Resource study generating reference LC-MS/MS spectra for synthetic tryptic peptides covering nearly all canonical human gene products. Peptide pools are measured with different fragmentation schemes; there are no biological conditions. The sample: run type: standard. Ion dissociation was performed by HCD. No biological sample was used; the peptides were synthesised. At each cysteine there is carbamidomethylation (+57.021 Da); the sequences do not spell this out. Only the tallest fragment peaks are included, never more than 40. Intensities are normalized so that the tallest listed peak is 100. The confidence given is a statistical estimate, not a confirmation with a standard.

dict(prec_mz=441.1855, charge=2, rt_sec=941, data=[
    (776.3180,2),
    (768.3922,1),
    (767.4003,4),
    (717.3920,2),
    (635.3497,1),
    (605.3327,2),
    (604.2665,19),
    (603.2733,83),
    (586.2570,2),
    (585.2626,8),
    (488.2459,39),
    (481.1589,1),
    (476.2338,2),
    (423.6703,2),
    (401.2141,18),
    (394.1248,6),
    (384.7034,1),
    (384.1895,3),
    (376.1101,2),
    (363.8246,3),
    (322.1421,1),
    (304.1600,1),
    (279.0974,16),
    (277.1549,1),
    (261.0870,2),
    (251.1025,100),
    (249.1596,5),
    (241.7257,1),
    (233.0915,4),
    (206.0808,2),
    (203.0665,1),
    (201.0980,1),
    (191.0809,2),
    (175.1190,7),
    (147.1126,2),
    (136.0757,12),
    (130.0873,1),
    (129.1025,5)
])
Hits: {"DYDSPER": "secure, 99%"}
Modified residues: none | Precursor error: +0.2 ppm | Share of listed intensity explained: 82% | Backbone bonds with an ion: 5 of 6
Assignments: Y immonium (136.0757) | y1 (175.1190) | int(DS) (203.0665) | a2 (251.1025) | b2-H2O (261.0870) | b2 (279.0974) | y2 (304.1600) | b3-H2O (376.1101) | y3-NH3 (384.1895) | b3 (394.1248) | y3 (401.2141) | b4 (481.1589) | y4 (488.2459) | y5-H2O (585.2626) | y5 (603.2733)